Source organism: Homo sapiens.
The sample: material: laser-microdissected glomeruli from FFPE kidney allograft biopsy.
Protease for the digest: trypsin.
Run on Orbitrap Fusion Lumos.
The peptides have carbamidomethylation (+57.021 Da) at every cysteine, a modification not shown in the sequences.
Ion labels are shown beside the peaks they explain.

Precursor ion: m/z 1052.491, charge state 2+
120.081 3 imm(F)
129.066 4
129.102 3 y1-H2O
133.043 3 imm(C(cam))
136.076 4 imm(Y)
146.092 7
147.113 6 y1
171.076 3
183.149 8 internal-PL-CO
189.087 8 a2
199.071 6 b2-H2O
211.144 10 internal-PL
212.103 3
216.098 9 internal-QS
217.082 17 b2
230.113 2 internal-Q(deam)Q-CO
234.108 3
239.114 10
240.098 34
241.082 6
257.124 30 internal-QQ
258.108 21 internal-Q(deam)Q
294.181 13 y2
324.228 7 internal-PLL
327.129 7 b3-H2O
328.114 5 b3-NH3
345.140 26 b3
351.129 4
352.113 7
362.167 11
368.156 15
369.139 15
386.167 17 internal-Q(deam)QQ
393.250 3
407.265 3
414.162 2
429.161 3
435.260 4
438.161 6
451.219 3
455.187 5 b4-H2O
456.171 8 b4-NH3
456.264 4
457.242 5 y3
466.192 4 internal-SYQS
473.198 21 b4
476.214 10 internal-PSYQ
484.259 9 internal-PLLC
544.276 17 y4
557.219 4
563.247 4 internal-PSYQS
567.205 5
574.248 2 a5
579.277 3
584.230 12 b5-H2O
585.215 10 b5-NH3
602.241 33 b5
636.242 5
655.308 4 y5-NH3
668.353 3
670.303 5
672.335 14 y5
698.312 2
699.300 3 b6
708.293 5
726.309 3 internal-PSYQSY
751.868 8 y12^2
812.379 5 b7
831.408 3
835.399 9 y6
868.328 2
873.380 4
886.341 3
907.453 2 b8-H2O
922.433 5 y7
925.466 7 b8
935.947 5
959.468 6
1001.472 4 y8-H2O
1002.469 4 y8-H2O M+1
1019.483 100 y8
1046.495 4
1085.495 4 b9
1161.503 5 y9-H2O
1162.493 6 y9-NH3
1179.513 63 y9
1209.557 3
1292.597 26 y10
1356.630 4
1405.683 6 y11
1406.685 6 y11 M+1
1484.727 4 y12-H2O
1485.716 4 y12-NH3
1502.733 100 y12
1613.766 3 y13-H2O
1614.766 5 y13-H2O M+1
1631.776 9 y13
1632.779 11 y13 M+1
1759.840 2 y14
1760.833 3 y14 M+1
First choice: SQ(deam)QQEPLLCPSYQSYFK (leaning, 80%); or SQQ(deam)QEPLLCPSYQSYFK (doubtful, 15%)
The site of the modification is ambiguous.
Neutral mass: 2102.967 Da